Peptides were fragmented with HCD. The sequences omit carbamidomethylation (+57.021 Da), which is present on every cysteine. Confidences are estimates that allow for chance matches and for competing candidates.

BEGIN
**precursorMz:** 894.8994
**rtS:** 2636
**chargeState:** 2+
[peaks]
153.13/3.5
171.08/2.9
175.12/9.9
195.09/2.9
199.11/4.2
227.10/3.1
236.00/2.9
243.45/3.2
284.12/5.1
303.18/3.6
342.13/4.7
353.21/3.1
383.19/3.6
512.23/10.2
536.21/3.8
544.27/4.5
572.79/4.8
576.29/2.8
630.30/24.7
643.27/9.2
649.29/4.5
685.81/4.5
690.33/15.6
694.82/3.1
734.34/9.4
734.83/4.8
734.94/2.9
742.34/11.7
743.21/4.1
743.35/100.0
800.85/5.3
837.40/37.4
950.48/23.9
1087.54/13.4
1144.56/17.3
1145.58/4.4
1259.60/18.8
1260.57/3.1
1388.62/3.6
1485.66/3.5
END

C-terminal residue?
It is arginine (R).

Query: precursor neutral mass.
The value is 1787.784 Da, the product of (m/z − 1.00728) and 2.

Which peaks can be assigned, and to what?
{"y1": 175.12, "y2": 303.18, "y4": 576.29, "y5": 690.33, "y6": 837.40, "y7": 950.48, "y8": 1087.54, "y8++": 544.27, "y9": 1144.56, "y9++": 572.79, "y10": 1259.60, "y10++": 630.30, "y11": 1388.62, "y11++": 694.82, "y12": 1485.66, "y12++": 743.35, "y13++": 800.85, "y11-H2O++": 685.81, "y12-H2O++": 734.34, "b2-H2O": 171.08, "GH internal": 195.09, "PE-CO internal": 199.11, "PE internal": 227.10, "DPE internal": 342.13, "PEN(+0.98)GH internal": 536.21, "PEN(+0.98)GHI internal": 649.29}

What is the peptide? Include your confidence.
STDPEN(+0.98)GHIFNCIQR
Probability: 99%
Other candidates: nothing close

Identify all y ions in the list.
y1, y2, y4, y5, y6, y7, y8, y9, y10, y11, y12 and y13.

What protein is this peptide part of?
Glutathione S-transferase 3, mitochondrial (MGST3, O14880), residues 45 to 59.

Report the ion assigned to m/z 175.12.
That's y1 at m/z 175.12, in other words the last residue (R), charge 1+.